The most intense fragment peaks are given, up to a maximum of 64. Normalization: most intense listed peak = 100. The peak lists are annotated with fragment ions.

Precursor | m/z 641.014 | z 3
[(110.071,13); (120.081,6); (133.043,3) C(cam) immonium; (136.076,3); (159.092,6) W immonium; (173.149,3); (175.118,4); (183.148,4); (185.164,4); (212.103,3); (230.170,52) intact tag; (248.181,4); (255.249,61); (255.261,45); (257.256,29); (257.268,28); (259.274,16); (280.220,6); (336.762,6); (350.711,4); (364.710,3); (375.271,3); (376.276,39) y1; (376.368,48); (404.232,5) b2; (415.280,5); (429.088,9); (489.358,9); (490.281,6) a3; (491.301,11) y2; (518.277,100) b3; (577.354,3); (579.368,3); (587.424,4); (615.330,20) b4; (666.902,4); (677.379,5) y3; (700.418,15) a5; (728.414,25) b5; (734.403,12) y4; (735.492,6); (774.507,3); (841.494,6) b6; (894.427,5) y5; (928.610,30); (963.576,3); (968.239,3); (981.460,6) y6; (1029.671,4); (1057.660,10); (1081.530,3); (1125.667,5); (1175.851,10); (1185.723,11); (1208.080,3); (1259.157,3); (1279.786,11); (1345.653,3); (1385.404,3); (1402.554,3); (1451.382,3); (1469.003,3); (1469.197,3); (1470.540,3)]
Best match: (tmt)-SSNPIIVSC(cam)GWDK(tmt)
How sure: very high
Modifications: a TMT 6/10/11-plex tag on the N-terminus, carbamidomethylation on C9 and a TMT 6/10/11-plex tag on K13; Explained intensity: 41%; From protein: Small ribosomal subunit protein RACK1 (A0A3Q2DCN2); Precursor neutral mass: 1920.020 Da; Residues whose order the peaks leave open: S1-S2

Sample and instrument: In terms of species, the sample is from Cyprinodon variegatus. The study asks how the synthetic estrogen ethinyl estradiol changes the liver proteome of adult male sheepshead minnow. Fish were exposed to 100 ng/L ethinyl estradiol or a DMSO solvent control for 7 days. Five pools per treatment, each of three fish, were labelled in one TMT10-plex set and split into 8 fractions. Conditions of this sample: run type: fraction series; material: liver; sex: male; TMT mix: 5 ethinyl estradiol 100 ng/L pools and 5 solvent control (DMSO) pools; time: 7 days exposure. Enzyme used for proteolysis: trypsin. Acquisition was done on LTQ Orbitrap Elite.